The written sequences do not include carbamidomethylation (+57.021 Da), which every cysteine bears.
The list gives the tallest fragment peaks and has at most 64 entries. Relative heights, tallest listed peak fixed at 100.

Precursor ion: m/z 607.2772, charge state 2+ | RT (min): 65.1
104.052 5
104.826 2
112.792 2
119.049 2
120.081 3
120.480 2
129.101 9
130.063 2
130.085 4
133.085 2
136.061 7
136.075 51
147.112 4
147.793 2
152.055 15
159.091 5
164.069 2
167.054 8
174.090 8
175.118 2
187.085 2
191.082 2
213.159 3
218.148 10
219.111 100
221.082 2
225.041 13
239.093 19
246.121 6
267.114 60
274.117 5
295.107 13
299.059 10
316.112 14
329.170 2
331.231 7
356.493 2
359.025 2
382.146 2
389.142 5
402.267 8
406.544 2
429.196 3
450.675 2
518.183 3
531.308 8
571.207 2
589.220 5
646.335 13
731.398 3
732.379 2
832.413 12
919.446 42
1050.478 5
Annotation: 147.112 [y1]; 218.148 [y2]; 331.231 [y3]; 402.267 [y4]; 531.308 [y5]; 646.335 [y6]; 832.413 [y7]; 919.446 [y8]; 1050.478 [y9]; 295.107 [b2]; 382.146 [b3]; 129.101 [y1-H2O]; 130.085 [y1-NH3]; 267.114 [a2]; 246.121 [internal SW-CO]; 274.117 [internal SW]; 316.112 [internal DEA]; 389.142 [internal SWD]; 429.196 [internal DEAL]; 518.183 [internal SWDE]; 104.052 [imm. M]; 136.075 [imm. Y]; 159.091 [imm. W]
Match: YMSWDEALAK - near certain
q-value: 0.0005
Protein: GLIPR1-like protein 1 (GLIPR1L1, Q32LB5)
Residues: 58-67
Neutral mass: 1212.540 Da
Order not shown by the fragments: none

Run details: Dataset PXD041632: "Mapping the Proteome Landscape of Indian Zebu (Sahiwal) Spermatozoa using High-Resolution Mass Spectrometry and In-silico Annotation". This one is from Bos taurus. The sample: strain: Sahiwal; material: spermatozoa. Proteolysis: trypsin. Instrument: maXis.